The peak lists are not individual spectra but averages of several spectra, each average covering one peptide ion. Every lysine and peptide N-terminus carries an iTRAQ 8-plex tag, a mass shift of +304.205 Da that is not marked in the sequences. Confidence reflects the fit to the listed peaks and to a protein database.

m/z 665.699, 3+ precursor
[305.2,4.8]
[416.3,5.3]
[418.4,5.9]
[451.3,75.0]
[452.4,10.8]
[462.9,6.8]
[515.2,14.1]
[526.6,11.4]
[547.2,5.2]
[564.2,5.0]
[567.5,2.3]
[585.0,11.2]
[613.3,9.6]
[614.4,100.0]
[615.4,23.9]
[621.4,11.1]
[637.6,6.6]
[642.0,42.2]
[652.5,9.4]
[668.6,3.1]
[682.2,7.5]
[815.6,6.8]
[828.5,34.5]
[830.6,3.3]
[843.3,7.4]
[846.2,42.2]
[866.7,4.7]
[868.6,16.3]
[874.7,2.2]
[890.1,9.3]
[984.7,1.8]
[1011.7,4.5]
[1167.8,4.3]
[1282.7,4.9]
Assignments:
* 451.3 = y1
* 452.4 = y1 13C
* 462.9 = b6 2+
* 614.4 = y2
* 615.4 = y2 13C
* 621.4 = b3
* 642.0 = b10 2+
* 828.5 = y4
* 984.7 = y6
* 1011.7 = b7
* 1167.8 = b9
* 1282.7 = b10
Call: GQMFVGSGVDVYK [99%]
Chemical formula: C76[13C]14H143N21[15N]2O25S
Theoretical neutral mass: 1994.0757 Da
Explained intensity: 62%
Bonds covered: 7 of 12
Protein: Putative elongation factor TypA-like SVR3, chloroplastic (SVR3, F4K410)
Position in protein: 585-597

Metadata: The sample analysed here came from Arabidopsis thaliana. Which fragmentation method? CID. Fragment tolerance: 0.5 m/z.